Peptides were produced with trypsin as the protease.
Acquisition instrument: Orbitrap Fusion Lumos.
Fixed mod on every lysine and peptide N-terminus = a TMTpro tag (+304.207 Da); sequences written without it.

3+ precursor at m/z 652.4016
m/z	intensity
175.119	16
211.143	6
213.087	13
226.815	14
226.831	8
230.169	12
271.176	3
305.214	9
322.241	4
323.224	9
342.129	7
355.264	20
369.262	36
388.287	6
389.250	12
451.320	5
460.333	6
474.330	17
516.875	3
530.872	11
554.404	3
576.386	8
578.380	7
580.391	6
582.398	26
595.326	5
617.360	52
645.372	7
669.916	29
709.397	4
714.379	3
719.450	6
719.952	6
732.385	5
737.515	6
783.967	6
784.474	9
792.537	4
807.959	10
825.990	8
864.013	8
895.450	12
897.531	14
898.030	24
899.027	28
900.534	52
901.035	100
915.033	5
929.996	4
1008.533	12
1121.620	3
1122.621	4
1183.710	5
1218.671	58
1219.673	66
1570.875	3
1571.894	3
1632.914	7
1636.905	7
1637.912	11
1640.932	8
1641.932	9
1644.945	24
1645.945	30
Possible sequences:
1. KPIIYDVETLR (very high, 99%)
Mods: only the fixed ones
Elemental formula: C78[13C]14H153N17[15N]4O24
Mass error: +4.2 ppm
Explained intensity: 42%
Neutral mass: 1954.183 Da
Order not shown by the fragments: T9-L10
Peak annotations: 175.119 = y1, 271.176 = y2-NH3, 305.214 = intact tag, 369.262 = b1^2+, 389.250 = y3, 474.330 = b3^2+, 530.872 = b4^2+, 617.360 = y5, 669.916 = b6^2+, 714.379 = y6-H2O, 719.450 = b7^2+, 719.952 = b7^2+ isotope, 732.385 = y6, 737.515 = b1, 783.967 = b8^2+, 784.474 = b8^2+ isotope, 825.990 = b9-NH3^2+, 895.450 = y7, 1008.533 = y8, 1121.620 = y9, 1122.621 = y9 isotope, 1218.671 = y10, 1219.673 = y10 isotope